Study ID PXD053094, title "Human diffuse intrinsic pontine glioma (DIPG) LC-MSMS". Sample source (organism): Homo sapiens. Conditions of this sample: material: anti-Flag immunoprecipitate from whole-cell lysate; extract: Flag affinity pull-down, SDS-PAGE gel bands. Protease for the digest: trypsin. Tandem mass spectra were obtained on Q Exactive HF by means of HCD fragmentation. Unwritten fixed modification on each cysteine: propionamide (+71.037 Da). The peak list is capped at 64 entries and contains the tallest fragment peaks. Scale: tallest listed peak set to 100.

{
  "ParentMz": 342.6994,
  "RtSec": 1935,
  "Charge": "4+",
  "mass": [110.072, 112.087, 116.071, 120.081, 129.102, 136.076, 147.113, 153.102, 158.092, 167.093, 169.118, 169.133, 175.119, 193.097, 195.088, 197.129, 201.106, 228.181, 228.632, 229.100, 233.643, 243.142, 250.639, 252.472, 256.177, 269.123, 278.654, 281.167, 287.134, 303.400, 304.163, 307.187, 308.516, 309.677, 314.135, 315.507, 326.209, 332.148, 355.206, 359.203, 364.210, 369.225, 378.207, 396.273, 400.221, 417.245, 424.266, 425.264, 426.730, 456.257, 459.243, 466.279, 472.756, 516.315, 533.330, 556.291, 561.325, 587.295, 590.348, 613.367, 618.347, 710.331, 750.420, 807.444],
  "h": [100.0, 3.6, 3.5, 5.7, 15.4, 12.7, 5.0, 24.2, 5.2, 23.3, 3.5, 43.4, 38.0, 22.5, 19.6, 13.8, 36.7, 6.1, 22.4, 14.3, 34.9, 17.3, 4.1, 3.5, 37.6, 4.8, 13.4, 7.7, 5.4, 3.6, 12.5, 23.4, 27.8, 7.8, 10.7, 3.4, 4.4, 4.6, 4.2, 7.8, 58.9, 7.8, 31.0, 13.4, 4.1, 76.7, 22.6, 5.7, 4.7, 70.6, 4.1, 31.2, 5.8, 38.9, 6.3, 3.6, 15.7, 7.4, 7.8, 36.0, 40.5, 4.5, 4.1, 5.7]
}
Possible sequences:
1) RVPAHGHPVIER - 0.99
Modifications: none; Formula: C60H98N22O15; Theoretical neutral mass: 1366.7582 Da; Intensity explained: 58%; Backbone bonds with an ion: 9 of 11; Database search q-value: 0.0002; Protein: Something about silencing protein 10 (UTP3, Q9NQZ2); Location: 289-300; Taxon: Homo sapiens; Measured neutral mass: 1366.768 Da
Identified fragments:
m/z 110.072: immonium H
m/z 112.087: immonium R-NH3
m/z 120.081: b2-NH3++
m/z 158.092: y1-NH3+
m/z 167.093: int HG-CO
m/z 169.133: int VP-CO
m/z 175.119: y1+
m/z 195.088: int HG
m/z 197.129: int VP
m/z 228.181: a2+
m/z 252.472: b7+++
m/z 256.177: b2+
m/z 281.167: b5++
m/z 287.134: y2-NH3+
m/z 304.163: y2+
m/z 307.187: y5++
m/z 309.677: b6++
m/z 315.507: y8+++
m/z 332.148: int HGH
m/z 378.207: b7++
m/z 396.273: a4+
m/z 400.221: y3-NH3+
m/z 417.245: y3+
m/z 424.266: b4+
m/z 426.730: b8++
m/z 472.756: y8++
m/z 516.315: y4+
m/z 533.330: a5+
m/z 561.325: b5+
m/z 590.348: a6+
m/z 613.367: y5+
m/z 618.347: b6+
m/z 750.420: y6+
m/z 807.444: y7+